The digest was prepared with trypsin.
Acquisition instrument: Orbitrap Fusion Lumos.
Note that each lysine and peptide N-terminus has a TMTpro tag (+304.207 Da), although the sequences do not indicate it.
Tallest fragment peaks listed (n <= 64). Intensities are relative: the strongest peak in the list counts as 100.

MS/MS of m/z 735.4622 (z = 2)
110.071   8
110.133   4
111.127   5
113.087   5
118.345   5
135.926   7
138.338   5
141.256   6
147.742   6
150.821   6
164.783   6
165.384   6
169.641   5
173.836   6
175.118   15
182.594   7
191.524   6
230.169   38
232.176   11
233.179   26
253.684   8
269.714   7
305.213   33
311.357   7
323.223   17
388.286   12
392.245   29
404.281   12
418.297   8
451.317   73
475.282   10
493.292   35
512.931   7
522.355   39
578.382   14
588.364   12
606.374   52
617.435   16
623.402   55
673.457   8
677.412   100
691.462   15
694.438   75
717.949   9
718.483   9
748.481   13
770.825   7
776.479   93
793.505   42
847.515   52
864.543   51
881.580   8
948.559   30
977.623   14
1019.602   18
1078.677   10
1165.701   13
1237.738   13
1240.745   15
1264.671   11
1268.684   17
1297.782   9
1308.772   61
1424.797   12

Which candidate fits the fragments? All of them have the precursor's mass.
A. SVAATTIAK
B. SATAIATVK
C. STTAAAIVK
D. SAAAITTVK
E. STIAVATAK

Answer: E

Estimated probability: 99%
Peak annotations: 305.21 [intact tag]; 392.25 [b1]; 451.32 [y1]; 475.28 [b2-H2O]; 493.29 [b2]; 522.36 [y2]; 578.38 [a3]; 588.36 [b3-H2O]; 606.37 [b3]; 623.40 [y3]; 677.41 [b4]; 694.44 [y4]; 748.48 [a5]; 776.48 [b5]; 793.51 [y5]; 847.52 [b6]; 864.54 [y6]; 948.56 [b7]; 977.62 [y7]; 1019.60 [b8]; 1078.68 [y8]